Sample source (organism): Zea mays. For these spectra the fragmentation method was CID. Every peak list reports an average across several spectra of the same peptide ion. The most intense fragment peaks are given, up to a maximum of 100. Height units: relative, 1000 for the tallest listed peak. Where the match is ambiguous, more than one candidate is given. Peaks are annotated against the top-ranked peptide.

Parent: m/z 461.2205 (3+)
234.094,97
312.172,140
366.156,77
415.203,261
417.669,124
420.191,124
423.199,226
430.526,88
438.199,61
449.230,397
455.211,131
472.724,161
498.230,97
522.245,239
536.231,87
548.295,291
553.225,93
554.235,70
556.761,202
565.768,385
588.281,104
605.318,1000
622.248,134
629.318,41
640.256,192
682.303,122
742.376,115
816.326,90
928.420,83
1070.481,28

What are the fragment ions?
234.094 b3-H2O+, 312.172 y2+, 415.203 y7++, 417.669 b9++, 420.191 b5-H2O+, 423.199 y11+++, 438.199 b5+, 449.230 y3+, 455.211 p-H2O+++, 472.724 y8++, 522.245 y9++, 548.295 y4+, 553.225 b6+, 554.235 b6+ isotope, 556.761 y10-H2O++, 565.768 y10++, 588.281 y5-NH3+, 605.318 y5+, 622.248 b7-H2O+, 640.256 b7+, 742.376 y6+, 816.326 b9-H2O+

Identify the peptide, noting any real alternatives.
1) GGHSVDSHGVHHR	99%